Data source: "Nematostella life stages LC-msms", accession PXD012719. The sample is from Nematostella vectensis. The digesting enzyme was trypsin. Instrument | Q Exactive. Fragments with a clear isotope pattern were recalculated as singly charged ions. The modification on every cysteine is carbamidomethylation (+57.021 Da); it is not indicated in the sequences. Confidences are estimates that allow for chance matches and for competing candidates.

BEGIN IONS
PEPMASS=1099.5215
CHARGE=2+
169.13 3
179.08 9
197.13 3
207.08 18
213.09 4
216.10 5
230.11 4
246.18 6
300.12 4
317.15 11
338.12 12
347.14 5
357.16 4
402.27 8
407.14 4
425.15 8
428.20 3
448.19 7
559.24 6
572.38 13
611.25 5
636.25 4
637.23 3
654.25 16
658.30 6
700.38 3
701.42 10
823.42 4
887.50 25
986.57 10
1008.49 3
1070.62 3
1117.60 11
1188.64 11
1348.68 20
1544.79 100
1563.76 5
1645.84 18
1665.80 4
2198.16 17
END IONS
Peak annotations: 246.18 -> y2 +VK | 402.27 -> y4 +GV | 572.38 -> y6 +GL | 701.42 -> y7 +E | 887.50 -> y8 +W | 986.57 -> y9 +V | 1117.60 -> y10 +M | 1188.64 -> y11 +A | 1348.68 -> y12 +C | 1544.79 -> y14 +PV | 1645.84 -> y15 +T | 823.42 -> y15^2+ | 207.08 -> b1 +(carb)-Y | 338.12 -> b2 +M | 425.15 -> b3 +S | 654.25 -> b5 +QT | 407.14 -> b3-18 | 636.25 -> b5-18 | 637.23 -> b5-17 | 179.08 -> a1 | 169.13 -> PV-28 internal | 197.13 -> PV internal | 216.10 -> SQ internal | 230.11 -> QT internal | 317.15 -> SQT internal | 347.14 -> MSQ internal | 357.16 -> PVC internal | 428.20 -> PVCA internal | 448.19 -> MSQT internal | 559.24 -> PVCAM internal | 658.30 -> PVCAMV internal
Matches: {"(carb)-YMSQTPVCAMVWEGLGVVK": "85%"}
Modifications: carbamylation on the N-terminus | Mass error: -3.9 ppm | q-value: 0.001 | Species: Nematostella vectensis